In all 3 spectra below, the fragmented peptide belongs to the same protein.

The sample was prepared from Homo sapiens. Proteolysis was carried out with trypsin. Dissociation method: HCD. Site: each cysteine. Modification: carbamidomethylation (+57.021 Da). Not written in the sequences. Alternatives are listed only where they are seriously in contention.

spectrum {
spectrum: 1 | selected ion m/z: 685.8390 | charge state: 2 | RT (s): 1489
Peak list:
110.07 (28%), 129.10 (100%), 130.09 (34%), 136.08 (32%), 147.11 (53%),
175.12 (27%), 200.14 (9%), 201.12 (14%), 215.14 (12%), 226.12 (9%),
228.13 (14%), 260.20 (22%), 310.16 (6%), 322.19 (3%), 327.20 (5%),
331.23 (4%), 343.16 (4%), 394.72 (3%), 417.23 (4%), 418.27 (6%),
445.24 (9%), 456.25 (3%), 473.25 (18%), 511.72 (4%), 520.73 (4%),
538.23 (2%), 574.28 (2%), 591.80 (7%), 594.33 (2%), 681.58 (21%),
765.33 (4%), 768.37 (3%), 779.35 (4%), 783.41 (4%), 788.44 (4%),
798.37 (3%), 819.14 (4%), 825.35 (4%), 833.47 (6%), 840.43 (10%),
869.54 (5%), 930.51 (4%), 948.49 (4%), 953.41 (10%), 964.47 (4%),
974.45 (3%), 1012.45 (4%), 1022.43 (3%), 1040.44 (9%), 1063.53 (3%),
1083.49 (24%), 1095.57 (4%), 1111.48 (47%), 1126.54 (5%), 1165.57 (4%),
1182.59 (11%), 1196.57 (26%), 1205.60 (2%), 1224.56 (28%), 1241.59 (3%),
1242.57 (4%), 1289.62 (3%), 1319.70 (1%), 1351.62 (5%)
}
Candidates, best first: {"STSFDRMQSALK": "99%"}
Fragment ions: 129.10 -> y1-H2O | 147.11 -> y1 | 1111.48 -> b10 | 130.09 -> y1-NH3 | 1224.56 -> b11 | 1196.57 -> a11 | 1083.49 -> a10 | 260.20 -> y2 | 1182.59 -> y10 | 953.41 -> b8 | 1040.44 -> b9 | 591.80 -> y10++ | 833.47 -> y7 | 418.27 -> y4 | 1095.57 -> y9 | 511.72 -> b9-H2O++ | 331.23 -> y3 | 1012.45 -> a9 | 948.49 -> y8 | 825.35 -> b7 | 520.73 -> b9++ | 1165.57 -> y10-NH3 | 417.23 -> y7++ | 1022.43 -> b9-H2O

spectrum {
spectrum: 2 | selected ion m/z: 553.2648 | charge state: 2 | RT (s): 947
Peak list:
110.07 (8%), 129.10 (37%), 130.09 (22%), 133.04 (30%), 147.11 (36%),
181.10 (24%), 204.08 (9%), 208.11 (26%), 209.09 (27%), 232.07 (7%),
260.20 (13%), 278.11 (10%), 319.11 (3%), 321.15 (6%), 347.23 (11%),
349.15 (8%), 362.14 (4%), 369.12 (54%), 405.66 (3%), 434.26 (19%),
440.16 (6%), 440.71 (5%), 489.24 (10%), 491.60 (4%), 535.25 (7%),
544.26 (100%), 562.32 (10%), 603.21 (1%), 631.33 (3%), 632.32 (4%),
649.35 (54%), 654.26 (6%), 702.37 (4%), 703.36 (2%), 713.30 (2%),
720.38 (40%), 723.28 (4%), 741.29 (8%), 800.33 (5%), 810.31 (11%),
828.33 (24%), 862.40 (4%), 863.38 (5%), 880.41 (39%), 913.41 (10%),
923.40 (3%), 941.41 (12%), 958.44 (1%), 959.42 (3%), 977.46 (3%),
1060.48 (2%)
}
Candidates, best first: {"QPCASQSSLK": "99%"}
Fragment ions: 544.26 -> parent-H2O++ | 369.12 -> b3-NH3 | 649.35 -> y6 | 720.38 -> y7 | 880.41 -> y8 | 129.10 -> y1-H2O | 147.11 -> y1 | 133.04 -> imm C(cam) | 209.09 -> b2-NH3 | 208.11 -> b2-H2O | 828.33 -> b8-H2O | 130.09 -> y1-NH3 | 434.26 -> y4 | 260.20 -> y2 | 941.41 -> b9-H2O | 347.23 -> y3 | 562.32 -> y5 | 489.24 -> y9++ | 204.08 -> internal-CA-CO | 741.29 -> b7-H2O | 232.07 -> internal-CA | 654.26 -> b6-H2O | 440.16 -> b4-NH3 | 863.38 -> y8-NH3 | 440.71 -> y8++ | 702.37 -> y7-H2O | 632.32 -> y6-NH3 | 862.40 -> y8-H2O | 319.11 -> internal-CAS | 977.46 -> y9 | 631.33 -> y6-H2O | 959.42 -> b9 | 703.36 -> y7-NH3

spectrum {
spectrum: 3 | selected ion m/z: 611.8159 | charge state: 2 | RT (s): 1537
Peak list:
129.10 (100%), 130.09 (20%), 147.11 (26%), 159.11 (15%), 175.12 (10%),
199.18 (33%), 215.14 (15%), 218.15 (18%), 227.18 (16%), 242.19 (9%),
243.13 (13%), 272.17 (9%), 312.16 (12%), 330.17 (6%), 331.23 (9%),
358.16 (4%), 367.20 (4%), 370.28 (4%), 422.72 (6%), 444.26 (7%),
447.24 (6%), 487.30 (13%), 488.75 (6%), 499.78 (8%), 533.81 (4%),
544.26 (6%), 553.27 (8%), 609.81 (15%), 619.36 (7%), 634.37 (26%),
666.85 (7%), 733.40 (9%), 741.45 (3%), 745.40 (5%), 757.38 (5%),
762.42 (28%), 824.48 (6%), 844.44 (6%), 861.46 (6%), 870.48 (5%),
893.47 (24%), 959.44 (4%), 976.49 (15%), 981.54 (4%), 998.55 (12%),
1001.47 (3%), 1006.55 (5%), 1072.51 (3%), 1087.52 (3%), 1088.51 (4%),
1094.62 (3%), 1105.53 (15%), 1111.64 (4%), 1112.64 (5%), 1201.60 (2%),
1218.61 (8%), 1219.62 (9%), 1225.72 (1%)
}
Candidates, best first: {"ESLMQFSKPR": "99%"}
Fragment ions: 762.42 -> y6 | 634.37 -> y5 | 893.47 -> y7 | 487.30 -> y4 | 312.16 -> b3-H2O | 175.12 -> y1 | 272.17 -> y2 | 330.17 -> b3 | 447.24 -> y7++ | 745.40 -> y6-NH3 | 1006.55 -> y8

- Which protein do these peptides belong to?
  Regulator of nonsense transcripts 1 (UPF1, Q92900).

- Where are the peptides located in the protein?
  QPCASQSSLK (211-220), STSFDRMQSALK (428-439), ESLMQFSKPR (919-928).

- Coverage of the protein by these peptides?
  A total of 32 of 1129 residues (3%).